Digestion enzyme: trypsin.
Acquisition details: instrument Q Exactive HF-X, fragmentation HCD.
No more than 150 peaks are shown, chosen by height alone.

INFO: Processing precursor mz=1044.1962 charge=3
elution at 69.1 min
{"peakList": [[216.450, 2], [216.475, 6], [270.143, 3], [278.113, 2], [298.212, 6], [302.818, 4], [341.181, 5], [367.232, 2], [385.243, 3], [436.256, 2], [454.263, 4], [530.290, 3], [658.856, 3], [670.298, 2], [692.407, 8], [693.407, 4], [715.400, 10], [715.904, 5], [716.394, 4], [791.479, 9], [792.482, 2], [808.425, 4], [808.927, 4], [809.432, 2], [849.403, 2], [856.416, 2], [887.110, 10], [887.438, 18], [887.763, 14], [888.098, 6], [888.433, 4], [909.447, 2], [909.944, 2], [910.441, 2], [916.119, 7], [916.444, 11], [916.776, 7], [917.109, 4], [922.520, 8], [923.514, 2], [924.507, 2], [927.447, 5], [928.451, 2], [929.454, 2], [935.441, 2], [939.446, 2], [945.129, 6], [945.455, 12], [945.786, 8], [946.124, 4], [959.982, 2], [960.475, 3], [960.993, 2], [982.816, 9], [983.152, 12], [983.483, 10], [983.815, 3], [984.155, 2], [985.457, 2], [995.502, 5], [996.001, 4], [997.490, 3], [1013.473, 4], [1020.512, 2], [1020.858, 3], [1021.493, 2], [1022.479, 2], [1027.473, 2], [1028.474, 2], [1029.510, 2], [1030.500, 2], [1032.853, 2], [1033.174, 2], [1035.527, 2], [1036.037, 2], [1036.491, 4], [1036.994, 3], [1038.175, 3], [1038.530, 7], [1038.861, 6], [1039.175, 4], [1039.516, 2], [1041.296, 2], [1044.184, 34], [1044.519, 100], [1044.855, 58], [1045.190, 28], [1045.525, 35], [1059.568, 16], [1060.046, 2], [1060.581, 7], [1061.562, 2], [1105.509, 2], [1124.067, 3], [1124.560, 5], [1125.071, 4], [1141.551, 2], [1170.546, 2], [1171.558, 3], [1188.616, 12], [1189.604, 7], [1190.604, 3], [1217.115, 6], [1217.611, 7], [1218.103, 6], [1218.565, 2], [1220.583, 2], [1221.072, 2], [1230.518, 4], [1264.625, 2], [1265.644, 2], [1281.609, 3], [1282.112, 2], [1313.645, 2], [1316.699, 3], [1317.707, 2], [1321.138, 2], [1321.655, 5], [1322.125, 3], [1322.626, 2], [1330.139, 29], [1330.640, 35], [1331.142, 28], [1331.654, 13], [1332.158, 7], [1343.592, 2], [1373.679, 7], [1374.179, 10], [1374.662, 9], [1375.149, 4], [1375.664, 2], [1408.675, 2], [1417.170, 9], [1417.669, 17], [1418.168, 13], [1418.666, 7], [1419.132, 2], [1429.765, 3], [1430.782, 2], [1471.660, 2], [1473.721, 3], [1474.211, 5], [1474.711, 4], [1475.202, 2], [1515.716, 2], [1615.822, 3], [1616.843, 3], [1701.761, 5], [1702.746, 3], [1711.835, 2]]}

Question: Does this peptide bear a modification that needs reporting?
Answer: Modifications to report: none.

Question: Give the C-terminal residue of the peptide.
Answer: Arginine (R).

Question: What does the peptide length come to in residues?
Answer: Its length is 29 residues.

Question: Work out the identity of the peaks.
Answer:
  692.41 y6
  791.48 y7 +V
  922.52 y8 +M
  1059.57 y9 +H
  530.29 y9 2+
  1188.62 y10 +E
  1316.70 y11 +K
  658.86 y11 2+
  1429.77 y12 +L
  715.40 y12 2+
  1615.82 y14 +AD
  808.43 y14 2+
  909.45 y16 2+ +SD
  959.98 y17 2+ +T
  995.50 y18 2+ +A
  1124.07 y20 2+ +EK
  1217.12 y22 2+ +GE
  1281.61 y23 2+ +E
  1330.14 y24 2+ +P
  1373.68 y25 2+ +S
  1417.17 y26 2+ +S
  1473.72 y27 2+ +L
  982.82 y27 3+
  1020.51 y28 3+ +L
  298.21 b3 +ALL
  385.24 b4 +S
  1013.47 b10
  1141.55 b11 +K
  1313.65 b13 +AT
  1515.72 b15 +SD
  1701.76 b17 +AD
  1036.49 b20 2+ +LKE
  1170.55 b22 2+ +HM
  1321.14 y24-H2O 2+
  1321.66 y24-NH3 2+
  1408.68 y26-NH3 2+
  367.23 b4-H2O
  454.26 b5-H2O
  1124.56 b11-NH3
  1038.18 precursor-H2O 3+
  1038.53 precursor-NH3 3+
  1044.18 precursor 3+
  670.30 internal-PEGEEK
  693.41 y6 isotope
  715.90 y12 2+ isotope
  792.48 y7 isotope
  808.93 y14 2+ isotope
  809.43 y14 2+ 2nd isotope
  909.94 y16 2+ isotope
  910.44 y16 2+ 2nd isotope
  983.15 y27 3+ isotope
  983.48 y27 3+ 2nd isotope
  983.82 y27 3+ 3rd isotope
  996.00 y18 2+ isotope
  1036.99 b20 2+ isotope
  1038.86 precursor-NH3 3+ isotope
  1044.52 precursor 3+ isotope
  1044.86 precursor 3+ 2nd isotope
  1045.19 precursor 3+ 3rd isotope
  1060.58 y9 isotope
  1217.61 y22 2+ isotope
  1218.10 y22 2+ 2nd isotope
  1282.11 y23 2+ isotope
  1317.71 y11 isotope
  1330.64 y24 2+ isotope
  1331.14 y24 2+ 2nd isotope
  1331.65 y24 2+ 3rd isotope
  1374.18 y25 2+ isotope
  1417.67 y26 2+ isotope
  1418.17 y26 2+ 2nd isotope
  1418.67 y26 2+ 3rd isotope
  1474.21 y27 2+ isotope
  1474.71 y27 2+ 2nd isotope
  1475.20 y27 2+ 3rd isotope

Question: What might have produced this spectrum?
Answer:
1) ALLSSPEGEEKATSDADLKEHMVGIIFSR (secure)